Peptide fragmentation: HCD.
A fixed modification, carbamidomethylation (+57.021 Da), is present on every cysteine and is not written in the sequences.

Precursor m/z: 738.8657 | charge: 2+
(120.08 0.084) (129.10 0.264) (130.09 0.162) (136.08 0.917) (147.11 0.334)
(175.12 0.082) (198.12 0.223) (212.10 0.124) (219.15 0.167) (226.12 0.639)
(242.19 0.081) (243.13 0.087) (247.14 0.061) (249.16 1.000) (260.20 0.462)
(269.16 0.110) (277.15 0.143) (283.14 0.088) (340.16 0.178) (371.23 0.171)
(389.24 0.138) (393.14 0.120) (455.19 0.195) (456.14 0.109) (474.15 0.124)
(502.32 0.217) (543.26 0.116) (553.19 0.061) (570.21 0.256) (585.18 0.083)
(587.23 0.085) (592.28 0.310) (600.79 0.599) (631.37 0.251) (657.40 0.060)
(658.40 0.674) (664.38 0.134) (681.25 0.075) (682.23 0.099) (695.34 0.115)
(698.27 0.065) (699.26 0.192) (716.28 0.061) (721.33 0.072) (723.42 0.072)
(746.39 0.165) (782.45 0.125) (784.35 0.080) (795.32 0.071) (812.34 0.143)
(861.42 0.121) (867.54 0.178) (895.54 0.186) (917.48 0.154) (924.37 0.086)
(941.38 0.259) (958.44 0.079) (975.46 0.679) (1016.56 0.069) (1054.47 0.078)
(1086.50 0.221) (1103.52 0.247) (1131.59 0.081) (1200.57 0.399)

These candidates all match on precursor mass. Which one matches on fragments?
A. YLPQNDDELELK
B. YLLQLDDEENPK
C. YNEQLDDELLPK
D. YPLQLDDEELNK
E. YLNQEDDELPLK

Answer: A
Number of matched b and y ions: 12 for A, 6 for B, 1 for C, 3 for D and 5 for E.

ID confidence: firm
Fragment matches: 129.10 y1-H2O | 130.09 y1-NH3 | 136.08 Y immonium | 147.11 y1 | 198.12 internal PQ-CO | 226.12 internal PQ | 242.19 y2-H2O | 243.13 internal EL | 249.16 a2 | 260.20 y2 | 277.15 b2 | 340.16 internal PQN | 371.23 y3-H2O | 389.24 y3 | 455.19 internal PQND | 474.15 internal NDDE | 502.32 y4 | 543.26 y9-H2O++ | 570.21 internal PQNDD | 592.28 y10-NH3++ | 600.79 y10++ | 631.37 y5 | 699.26 internal PQNDDE | 746.39 y6 | 861.42 y7 | 958.44 y8-NH3 | 975.46 y8 | 1086.50 y9-NH3 | 1103.52 y9 | 1200.57 y10